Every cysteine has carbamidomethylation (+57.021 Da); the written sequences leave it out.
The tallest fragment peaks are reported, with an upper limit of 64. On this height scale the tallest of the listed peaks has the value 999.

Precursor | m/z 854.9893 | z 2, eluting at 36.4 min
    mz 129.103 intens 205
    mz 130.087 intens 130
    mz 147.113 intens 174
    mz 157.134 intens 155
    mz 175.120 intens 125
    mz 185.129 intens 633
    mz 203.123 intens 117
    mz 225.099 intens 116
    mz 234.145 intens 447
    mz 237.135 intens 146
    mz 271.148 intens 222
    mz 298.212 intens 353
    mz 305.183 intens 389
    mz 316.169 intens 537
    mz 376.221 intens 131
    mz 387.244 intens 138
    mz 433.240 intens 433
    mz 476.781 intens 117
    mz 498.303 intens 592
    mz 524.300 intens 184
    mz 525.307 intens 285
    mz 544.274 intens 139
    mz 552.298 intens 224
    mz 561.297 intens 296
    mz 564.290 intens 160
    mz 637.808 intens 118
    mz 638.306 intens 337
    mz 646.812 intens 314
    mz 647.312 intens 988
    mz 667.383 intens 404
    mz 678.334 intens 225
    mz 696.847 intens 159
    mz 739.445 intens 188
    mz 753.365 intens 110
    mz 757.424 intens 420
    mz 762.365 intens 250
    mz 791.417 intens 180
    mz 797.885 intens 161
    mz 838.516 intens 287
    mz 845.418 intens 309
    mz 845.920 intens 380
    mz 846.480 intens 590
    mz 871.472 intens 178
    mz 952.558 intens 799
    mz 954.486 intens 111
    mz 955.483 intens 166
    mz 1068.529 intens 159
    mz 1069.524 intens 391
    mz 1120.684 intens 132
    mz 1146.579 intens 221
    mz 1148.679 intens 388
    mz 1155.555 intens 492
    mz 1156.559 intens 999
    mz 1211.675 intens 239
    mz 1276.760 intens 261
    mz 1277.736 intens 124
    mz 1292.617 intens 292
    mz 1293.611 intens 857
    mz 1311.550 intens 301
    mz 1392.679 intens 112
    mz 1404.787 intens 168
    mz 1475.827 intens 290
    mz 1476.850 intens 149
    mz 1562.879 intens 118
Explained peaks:
y1-H2O 129.10
y1-NH3 130.09
y1 147.11
y2 234.15
y3 305.18
y4 376.22
y5 433.24
b8++ 476.78
b4 498.30
b9++ 525.31
y6-NH3 544.27
y6 561.30
b12++ 667.38
b6 739.45
y8 757.42
b7 838.52
parent-NH3++ 846.48
y9 871.47
b8 952.56
a10 1120.68
b10 1148.68
y12 1211.68
b13 1404.79
b14 1475.83
b15 1562.88
Peptide: RIIDLQVNPVQGAASK
Conf.: confident, 99%
Modifications: none
Formula: C74H129N23O23
Calculated monoisotopic mass: 1707.9632 Da
Error: +0.5 ppm
Share of listed intensity explained: 40%
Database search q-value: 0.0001
From protein: Cytochrome c oxidase subunit 4 (PSYICH_LOCUS10883, A0A9P0D333)
Location: 155-170
Observed mass: 1707.964 Da
Residues the ladder does not order: R1-D4, L5-Q6

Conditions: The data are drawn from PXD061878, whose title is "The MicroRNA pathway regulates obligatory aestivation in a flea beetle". This one is from Psylliodes chrysocephalus. Sample details: material: whole body, adult females (pool of 4). The peptides come from proteins digested with trypsin. Instrument: Q Exactive (fragmentation by HCD).